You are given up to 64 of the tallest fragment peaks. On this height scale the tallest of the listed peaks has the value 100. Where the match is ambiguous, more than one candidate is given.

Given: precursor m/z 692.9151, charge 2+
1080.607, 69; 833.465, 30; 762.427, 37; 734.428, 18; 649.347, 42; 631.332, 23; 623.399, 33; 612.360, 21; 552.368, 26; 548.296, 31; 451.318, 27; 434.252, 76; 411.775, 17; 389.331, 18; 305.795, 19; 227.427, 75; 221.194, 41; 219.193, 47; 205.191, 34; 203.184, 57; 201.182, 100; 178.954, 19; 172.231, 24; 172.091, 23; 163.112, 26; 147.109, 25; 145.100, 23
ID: (+304.21)-ENTLATK(+304.21)
Chance of being right: 0.95
Mods: an iTRAQ 8-plex tag on the N-terminus and an iTRAQ 8-plex tag on K7
Formula: C46[13C]14H105N15[15N]2O19
Mass error: -1.9 ppm
Share of listed intensity explained: 35%
Bonds covered: 6 of 6
Precursor neutral mass: 1383.816 Da
Order taken from the database: none
Peak annotations: y1 451.32 | y2 552.37 | y3 623.40 | b1 434.25 | b2 548.30 | b3 649.35 | b4 762.43 | b5 833.47 | b3-H2O 631.33 | a4 734.43

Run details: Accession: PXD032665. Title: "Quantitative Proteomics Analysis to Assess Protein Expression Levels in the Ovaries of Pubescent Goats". The sample was prepared from Capra hircus. Conditions of this sample: strain: Anhui white goat; material: ovary; itraq mix: prepubertal and pubertal ovaries. Enzyme: trypsin. Recorded on Q Exactive HF.